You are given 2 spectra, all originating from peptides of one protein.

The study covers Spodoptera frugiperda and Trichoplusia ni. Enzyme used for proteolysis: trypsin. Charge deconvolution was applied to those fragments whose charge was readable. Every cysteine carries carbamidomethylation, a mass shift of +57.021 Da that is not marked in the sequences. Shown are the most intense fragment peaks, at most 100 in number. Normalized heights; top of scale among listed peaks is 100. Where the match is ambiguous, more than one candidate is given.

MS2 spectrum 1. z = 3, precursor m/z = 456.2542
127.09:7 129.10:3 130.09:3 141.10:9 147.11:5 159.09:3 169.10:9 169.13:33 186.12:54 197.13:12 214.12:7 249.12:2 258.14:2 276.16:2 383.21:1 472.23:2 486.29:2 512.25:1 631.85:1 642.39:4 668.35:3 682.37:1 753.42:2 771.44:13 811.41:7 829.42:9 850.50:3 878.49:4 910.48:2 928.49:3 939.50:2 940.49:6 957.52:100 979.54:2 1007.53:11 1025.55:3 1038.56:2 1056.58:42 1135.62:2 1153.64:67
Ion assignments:
m/z 147.11: y1 +K
m/z 276.16: y2 +E
m/z 486.29: y4 +PI
m/z 642.39: y5 +R
m/z 771.44: y6 +E
m/z 957.52: y7 +W
m/z 1056.58: y8 +V
m/z 1153.64: y9 +P
m/z 214.12: b2 +NV
m/z 129.10: y1-H2O
m/z 130.09: y1-NH3
m/z 258.14: y2-H2O
m/z 753.42: y6-H2O
m/z 939.50: y7-H2O
m/z 940.49: y7-NH3
m/z 1135.62: y9-H2O
m/z 186.12: a2
m/z 169.13: int(VP-CO)
m/z 197.13: int(VP)
m/z 383.21: int(PVW)
m/z 512.25: int(PVWE)
m/z 668.35: int(PVWER)
m/z 159.09: immonium W
What it could be: {"NVPVWERPIEK": 0.99}

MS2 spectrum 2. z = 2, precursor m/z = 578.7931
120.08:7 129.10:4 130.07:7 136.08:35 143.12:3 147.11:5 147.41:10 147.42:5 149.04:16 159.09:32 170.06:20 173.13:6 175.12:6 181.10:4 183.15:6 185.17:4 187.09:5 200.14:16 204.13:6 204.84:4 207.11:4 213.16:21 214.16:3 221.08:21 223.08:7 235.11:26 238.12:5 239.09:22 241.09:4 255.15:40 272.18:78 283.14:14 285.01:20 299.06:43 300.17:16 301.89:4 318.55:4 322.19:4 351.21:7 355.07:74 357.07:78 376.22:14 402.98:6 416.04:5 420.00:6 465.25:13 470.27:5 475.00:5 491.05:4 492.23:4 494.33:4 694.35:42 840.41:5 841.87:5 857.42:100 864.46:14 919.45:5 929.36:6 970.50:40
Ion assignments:
m/z 147.11: y1 +K
m/z 204.13: y2 +G
m/z 351.21: y3 +F
m/z 465.25: y4 +N
m/z 694.35: y6 +TQ
m/z 857.42: y7 +Y
m/z 970.50: y8 +L
m/z 300.17: b2 +WL
m/z 129.10: y1-H2O
m/z 272.18: a2
m/z 120.08: immonium F
m/z 136.08: immonium Y
m/z 159.09: immonium W
What it could be: {"WLYTQNFGK": 0.99}

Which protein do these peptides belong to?
Uncharacterized protein LOC113505133 isoform X1 (LOC113505133, A0A7E5WT63, Trichoplusia ni).